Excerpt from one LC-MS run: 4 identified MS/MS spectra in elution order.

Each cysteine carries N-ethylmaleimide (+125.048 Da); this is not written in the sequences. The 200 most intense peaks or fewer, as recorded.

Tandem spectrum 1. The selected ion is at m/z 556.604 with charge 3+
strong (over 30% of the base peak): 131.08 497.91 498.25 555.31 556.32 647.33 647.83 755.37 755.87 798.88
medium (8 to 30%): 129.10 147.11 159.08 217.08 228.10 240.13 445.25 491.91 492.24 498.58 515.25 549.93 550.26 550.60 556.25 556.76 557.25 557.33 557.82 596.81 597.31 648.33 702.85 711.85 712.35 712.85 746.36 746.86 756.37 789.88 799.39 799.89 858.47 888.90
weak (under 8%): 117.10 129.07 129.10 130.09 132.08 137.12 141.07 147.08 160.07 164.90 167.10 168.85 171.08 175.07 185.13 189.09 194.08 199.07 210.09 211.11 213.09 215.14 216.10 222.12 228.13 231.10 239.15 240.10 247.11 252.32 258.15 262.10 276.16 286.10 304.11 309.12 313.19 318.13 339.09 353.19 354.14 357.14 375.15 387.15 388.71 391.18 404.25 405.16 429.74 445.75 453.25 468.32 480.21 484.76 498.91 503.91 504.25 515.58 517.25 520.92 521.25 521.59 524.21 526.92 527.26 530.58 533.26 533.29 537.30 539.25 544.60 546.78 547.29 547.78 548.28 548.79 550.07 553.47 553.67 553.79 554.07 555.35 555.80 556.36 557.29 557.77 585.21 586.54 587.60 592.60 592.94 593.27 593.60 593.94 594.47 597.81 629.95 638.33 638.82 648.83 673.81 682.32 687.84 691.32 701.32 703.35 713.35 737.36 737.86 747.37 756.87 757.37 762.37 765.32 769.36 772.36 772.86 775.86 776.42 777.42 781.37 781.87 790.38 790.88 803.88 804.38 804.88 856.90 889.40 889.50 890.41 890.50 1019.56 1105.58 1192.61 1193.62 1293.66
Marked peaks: {"129.10": "y1-18", "130.09": "y1-17", "131.08": "a2", "132.08": "a2 13C", "141.07": "b2-18", "147.08": "SS-28 internal", "147.11": "y1", "159.08": "b2", "171.08": "TS-18 internal", "175.07": "SS internal", "189.09": "TS internal", "199.07": "SE-18 internal", "213.09": "ET-18 internal", "217.08": "SE internal", "228.10": "b3-18", "231.10": "ET internal", "258.15": "y2-18", "276.16": "y2", "286.10": "SSE-18 internal", "304.11": "SSE internal", "318.13": "SET internal", "357.14": "b4-18", "375.15": "b4", "388.71": "y6^2+", "404.25": "y3", "405.16": "SSET internal", "445.25": "y7^2+", "445.75": "y7^2+ 13C", "503.91": "y13^3+", "504.25": "y13^3+ 13C", "533.29": "y4", "596.81": "y10^2+", "597.31": "y10^2+ 13C", "597.81": "y10^2+ 13C2", "638.33": "y11-18^2+", "638.82": "y11-18^2+ 13C", "647.33": "y11^2+", "647.83": "y11^2+ 13C", "702.85": "y12-18^2+", "703.35": "y12-18^2+ 13C", "711.85": "y12^2+", "712.35": "y12^2+ 13C", "712.85": "y12^2+ 13C2", "713.35": "y12^2+ 13C3", "746.36": "y13-18^2+", "746.86": "y13-18^2+ 13C", "747.37": "y13-18^2+ 13C2", "755.37": "y13^2+", "755.87": "y13^2+ 13C", "756.37": "y13^2+ 13C2", "756.87": "y13^2+ 13C3", "776.42": "y6", "777.42": "y6 13C", "789.88": "y14-18^2+", "790.38": "y14-18^2+ 13C", "790.88": "y14-18^2+ 13C2", "798.88": "y14^2+", "799.39": "y14^2+ 13C", "799.89": "y14^2+ 13C2", "889.50": "y7", "890.50": "y7 13C", "1105.58": "y9", "1192.61": "y10", "1193.62": "y10 13C", "1293.66": "y11"}
Proposed peptides:
1. ASSETSSEIKDEKEK, 0.99

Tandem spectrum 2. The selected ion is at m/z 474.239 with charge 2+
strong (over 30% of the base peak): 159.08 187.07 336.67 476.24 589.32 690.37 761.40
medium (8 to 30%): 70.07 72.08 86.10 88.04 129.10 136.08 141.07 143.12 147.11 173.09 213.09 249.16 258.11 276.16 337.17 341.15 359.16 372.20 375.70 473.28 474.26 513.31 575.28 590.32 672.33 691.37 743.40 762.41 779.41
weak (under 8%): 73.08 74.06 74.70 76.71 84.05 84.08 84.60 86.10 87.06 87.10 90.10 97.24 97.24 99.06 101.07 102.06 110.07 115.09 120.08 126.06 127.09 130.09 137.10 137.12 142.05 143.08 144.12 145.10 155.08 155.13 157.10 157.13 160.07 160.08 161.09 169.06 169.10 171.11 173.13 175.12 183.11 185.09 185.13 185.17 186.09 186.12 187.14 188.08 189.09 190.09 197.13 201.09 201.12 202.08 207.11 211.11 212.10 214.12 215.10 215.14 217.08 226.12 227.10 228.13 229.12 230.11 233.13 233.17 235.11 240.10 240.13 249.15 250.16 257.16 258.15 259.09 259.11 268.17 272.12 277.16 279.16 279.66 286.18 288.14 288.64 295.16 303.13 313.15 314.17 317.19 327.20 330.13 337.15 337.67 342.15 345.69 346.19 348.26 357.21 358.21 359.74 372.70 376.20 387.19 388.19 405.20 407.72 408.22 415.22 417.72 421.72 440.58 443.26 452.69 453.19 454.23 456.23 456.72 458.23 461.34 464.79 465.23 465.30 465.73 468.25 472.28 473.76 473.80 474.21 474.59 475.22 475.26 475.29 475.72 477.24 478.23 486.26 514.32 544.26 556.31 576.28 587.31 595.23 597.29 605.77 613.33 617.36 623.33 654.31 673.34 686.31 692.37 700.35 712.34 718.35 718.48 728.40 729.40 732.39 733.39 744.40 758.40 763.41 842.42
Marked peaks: {"74.06": "Imm-T", "84.05": "Imm-E-18", "84.08": "Imm-K-17", "86.10": "Imm-L/I", "87.10": "Imm-L/I 13C", "88.04": "a1", "102.06": "Imm-E", "115.09": "AA-28 internal", "129.10": "y1-18", "130.09": "y1-17", "143.08": "AA internal", "145.10": "AT-28 internal", "147.11": "y1", "155.08": "AT-18 internal", "157.13": "IA-28 internal", "159.08": "a2", "160.08": "a2 13C", "169.06": "b2-18", "173.09": "AT internal", "185.13": "IA internal", "187.07": "b2", "187.14": "TI-28 internal", "188.08": "b2 13C", "197.13": "TI-18 internal", "201.09": "AE internal", "215.14": "TI internal", "230.11": "a3", "240.10": "b3-18", "258.11": "b3", "258.15": "y2-18", "259.09": "EE internal", "259.11": "b3 13C", "268.17": "ATI-18 internal", "276.16": "y2", "286.18": "ATI internal", "295.16": "y5^2+", "314.17": "IAE internal", "330.13": "AEE internal", "341.15": "b4-18", "342.15": "b4-18 13C", "345.69": "y6^2+", "346.19": "y6^2+ 13C", "357.21": "AATI internal", "359.16": "b4", "372.20": "y7-18^2+", "372.70": "y7-18^2+ 13C", "387.19": "y3-18", "388.19": "y3-18 13C", "405.20": "y3", "407.72": "y8-18^2+", "408.22": "y8-18^2+ 13C", "415.22": "TIAE internal", "454.23": "b5-18", "458.23": "y4-18", "465.23": "precursor-18^2+", "465.73": "precursor-18^2+ 13C", "476.24": "y4", "477.24": "y4 13C", "589.32": "y5", "590.32": "y5 13C", "654.31": "b7-18", "690.37": "y6", "691.37": "y6 13C", "692.37": "y6 13C2", "743.40": "y7-18", "744.40": "y7-18 13C", "761.40": "y7", "762.41": "y7 13C", "763.41": "y7 13C2"}
Proposed peptides:
1. DAATIAEEK, 0.99

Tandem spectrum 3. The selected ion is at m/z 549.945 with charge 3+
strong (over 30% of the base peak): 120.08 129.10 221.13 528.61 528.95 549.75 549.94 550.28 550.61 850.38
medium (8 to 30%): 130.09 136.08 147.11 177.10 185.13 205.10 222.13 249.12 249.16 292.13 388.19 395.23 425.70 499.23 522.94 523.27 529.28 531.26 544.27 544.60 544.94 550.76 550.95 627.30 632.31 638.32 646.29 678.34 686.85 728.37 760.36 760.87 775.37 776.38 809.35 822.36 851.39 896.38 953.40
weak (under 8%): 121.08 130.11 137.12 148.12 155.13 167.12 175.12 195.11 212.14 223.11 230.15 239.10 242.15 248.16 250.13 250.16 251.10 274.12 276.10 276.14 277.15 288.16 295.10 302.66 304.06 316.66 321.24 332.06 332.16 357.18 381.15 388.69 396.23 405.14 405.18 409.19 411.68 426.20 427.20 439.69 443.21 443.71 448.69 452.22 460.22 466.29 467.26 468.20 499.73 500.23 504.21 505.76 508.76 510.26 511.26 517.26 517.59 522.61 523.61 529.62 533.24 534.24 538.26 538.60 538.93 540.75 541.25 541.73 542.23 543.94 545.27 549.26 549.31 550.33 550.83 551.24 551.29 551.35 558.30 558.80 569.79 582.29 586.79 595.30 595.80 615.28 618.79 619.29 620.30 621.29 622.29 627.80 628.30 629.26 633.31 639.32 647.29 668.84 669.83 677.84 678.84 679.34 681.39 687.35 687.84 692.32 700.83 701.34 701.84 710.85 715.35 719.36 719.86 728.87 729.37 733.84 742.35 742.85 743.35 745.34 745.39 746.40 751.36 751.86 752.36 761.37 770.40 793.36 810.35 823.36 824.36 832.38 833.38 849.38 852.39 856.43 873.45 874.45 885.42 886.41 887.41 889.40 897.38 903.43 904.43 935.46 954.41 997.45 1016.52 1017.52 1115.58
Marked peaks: {"120.08": "Imm-F", "121.08": "Imm-F 13C", "129.10": "y1-18", "130.09": "y1-17", "130.11": "y1-18 13C", "147.11": "y1", "148.12": "y1 13C", "212.14": "b2-64", "230.15": "y2-18", "248.16": "y2", "276.14": "b2", "316.66": "b5^2+", "357.18": "QEV internal", "381.15": "HQD internal", "388.19": "y6^2+", "388.69": "y6^2+ 13C", "395.23": "y3", "396.23": "y3 13C", "405.14": "M[Oxidation]QE internal", "443.21": "y7-18^2+", "443.71": "y7-17^2+", "452.22": "y7^2+", "504.21": "M[Oxidation]QEV internal", "505.76": "b8^2+", "508.76": "y8^2+", "510.26": "y4", "511.26": "y4 13C", "528.61": "precursor-64^3+", "528.95": "precursor-64^3+ 13C", "529.28": "precursor-64^3+ 13C2", "529.62": "precursor-64^3+ 13C3", "533.24": "b4", "534.24": "b4 13C", "543.94": "precursor-18^3+", "544.27": "precursor-17^3+", "544.60": "precursor-17^3+ 13C", "544.94": "precursor-17^3+ 13C2", "545.27": "precursor-17^3+ 13C3", "549.94": "precursor^3+", "550.28": "precursor^3+ 13C", "550.61": "precursor^3+ 13C2", "550.95": "precursor^3+ 13C3", "558.30": "y9^2+", "558.80": "y9^2+ 13C", "569.79": "b9^2+", "615.28": "b5-17", "618.79": "b10-17^2+", "619.29": "b10-17^2+ 13C", "620.30": "y5-18", "621.29": "y5-17", "622.29": "y5-17 13C", "627.30": "b10^2+", "627.80": "b10^2+ 13C", "628.30": "b10^2+ 13C2", "632.31": "b5", "633.31": "b5 13C", "638.32": "y5", "639.32": "y5 13C", "677.84": "y11-18^2+", "678.34": "y11-17^2+", "678.84": "y11-17^2+ 13C", "679.34": "y11-17^2+ 13C2", "681.39": "b6-64", "686.85": "y11^2+", "687.35": "y11^2+ 13C", "687.84": "y11^2+ 13C2", "692.32": "b11-17^2+", "700.83": "b11^2+", "701.34": "b11^2+ 13C", "701.84": "b11^2+ 13C2", "728.37": "b6-17", "729.37": "b6-17 13C", "742.35": "b12-18^2+", "742.85": "b12-17^2+", "743.35": "b12-17^2+ 13C", "745.39": "b6", "751.36": "b12^2+", "751.86": "y12-17^2+", "752.36": "y12-17^2+ 13C", "760.36": "y12^2+", "760.87": "y12^2+ 13C", "761.37": "y12^2+ 13C2", "775.37": "y6", "776.38": "y6 13C", "856.43": "b7-17", "873.45": "b7", "874.45": "b7 13C", "885.42": "y7-18", "886.41": "y7-17", "887.41": "y7-17 13C", "903.43": "y7", "904.43": "y7 13C", "1016.52": "y8", "1017.52": "y8 13C", "1115.58": "y9"}
Proposed peptides:
1. KM[Oxidation]QEVLQHQDFTK, 0.99

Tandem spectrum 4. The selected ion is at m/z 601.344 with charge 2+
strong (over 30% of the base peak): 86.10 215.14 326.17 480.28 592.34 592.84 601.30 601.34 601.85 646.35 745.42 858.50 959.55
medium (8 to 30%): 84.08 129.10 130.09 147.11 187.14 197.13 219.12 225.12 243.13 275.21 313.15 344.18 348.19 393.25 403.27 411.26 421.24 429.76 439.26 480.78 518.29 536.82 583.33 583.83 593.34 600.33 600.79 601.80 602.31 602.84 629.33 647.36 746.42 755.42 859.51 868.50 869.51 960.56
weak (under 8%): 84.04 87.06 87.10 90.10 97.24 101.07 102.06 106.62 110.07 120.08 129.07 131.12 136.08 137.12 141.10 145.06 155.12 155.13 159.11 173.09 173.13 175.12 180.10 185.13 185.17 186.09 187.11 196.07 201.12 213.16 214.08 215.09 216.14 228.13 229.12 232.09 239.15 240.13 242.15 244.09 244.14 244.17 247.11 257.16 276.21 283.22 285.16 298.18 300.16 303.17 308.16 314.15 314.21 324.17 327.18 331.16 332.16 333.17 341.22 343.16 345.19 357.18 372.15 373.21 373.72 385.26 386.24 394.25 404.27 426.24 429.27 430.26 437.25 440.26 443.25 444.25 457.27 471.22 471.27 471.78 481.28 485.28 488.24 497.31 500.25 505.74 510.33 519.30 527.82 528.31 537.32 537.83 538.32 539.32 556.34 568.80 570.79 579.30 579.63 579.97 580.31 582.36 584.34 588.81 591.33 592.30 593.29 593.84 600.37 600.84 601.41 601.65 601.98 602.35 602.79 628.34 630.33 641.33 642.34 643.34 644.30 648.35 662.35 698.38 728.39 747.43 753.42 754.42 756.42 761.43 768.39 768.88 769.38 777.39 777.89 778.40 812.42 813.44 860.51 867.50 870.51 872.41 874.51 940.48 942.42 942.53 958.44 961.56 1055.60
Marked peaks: {"84.04": "Imm-E-18", "84.08": "Imm-K-17", "86.10": "Imm-L/I", "87.10": "Imm-L/I 13C", "101.07": "Imm-Q", "102.06": "a1", "129.10": "y1-18", "130.09": "y1-17", "147.11": "y1", "185.17": "LV-28 internal", "213.16": "LV internal", "215.14": "a2", "216.14": "a2 13C", "225.12": "b2-18", "228.13": "VQ internal", "243.13": "b2", "244.09": "QD internal", "244.14": "b2 13C", "257.16": "QK internal", "275.21": "y2", "276.21": "y2 13C", "314.21": "TLV internal", "326.17": "b3-18", "327.18": "b3-18 13C", "341.22": "LVQ internal", "343.16": "VQD internal", "344.18": "b3", "345.19": "b3 13C", "372.15": "QDQ internal", "373.21": "y6^2+", "373.72": "y6^2+ 13C", "385.26": "y3-18", "386.24": "y3-17", "403.27": "y3", "404.27": "y3 13C", "421.24": "y7-17^2+", "429.27": "a4", "429.76": "y7^2+", "430.26": "y7^2+ 13C", "439.26": "b4-18", "440.26": "b4-18 13C", "457.27": "b4", "471.22": "VQDQ internal", "471.27": "y8-18^2+", "471.78": "y8-18^2+ 13C", "480.28": "y8^2+", "480.78": "y8^2+ 13C", "481.28": "y8^2+ 13C2", "500.25": "QDQK internal", "518.29": "y4", "519.30": "y4 13C", "527.82": "y9-18^2+", "528.31": "y9-17^2+", "536.82": "y9^2+", "537.32": "y9^2+ 13C", "537.83": "y9^2+ 13C2", "538.32": "b5-18", "539.32": "b5-18 13C", "556.34": "b5", "592.34": "precursor-18^2+", "592.84": "precursor-18^2+ 13C", "593.34": "precursor-18^2+ 13C2", "601.34": "precursor^2+", "628.34": "y5-18", "629.33": "y5-17", "630.33": "y5-17 13C", "646.35": "y5", "647.36": "y5 13C", "728.39": "y6-17", "745.42": "y6", "746.42": "y6 13C", "747.43": "y6 13C2", "858.50": "y7", "859.51": "y7 13C", "860.51": "y7 13C2", "942.53": "y8-17", "959.55": "y8", "960.56": "y8 13C", "961.56": "y8 13C2", "1055.60": "y9-17"}
Proposed peptides:
1. ELTLVQDQKK, 0.99

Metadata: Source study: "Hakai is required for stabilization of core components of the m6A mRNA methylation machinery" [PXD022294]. The biological material was derived from Drosophila melanogaster. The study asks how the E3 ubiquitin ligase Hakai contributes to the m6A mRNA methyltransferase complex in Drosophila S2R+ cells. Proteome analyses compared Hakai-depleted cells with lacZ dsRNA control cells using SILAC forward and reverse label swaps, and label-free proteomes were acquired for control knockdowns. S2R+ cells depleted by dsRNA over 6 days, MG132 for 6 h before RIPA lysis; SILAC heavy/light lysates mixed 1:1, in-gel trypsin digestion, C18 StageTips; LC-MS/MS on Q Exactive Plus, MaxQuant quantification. Recorded for this sample: strain: S2R+; material: cells; silac mix: Hakai knockdown (heavy) vs lacZ control knockdown (light), forward. The digestion used trypsin. Fragmentation by HCD; spectra measured on Q Exactive Plus.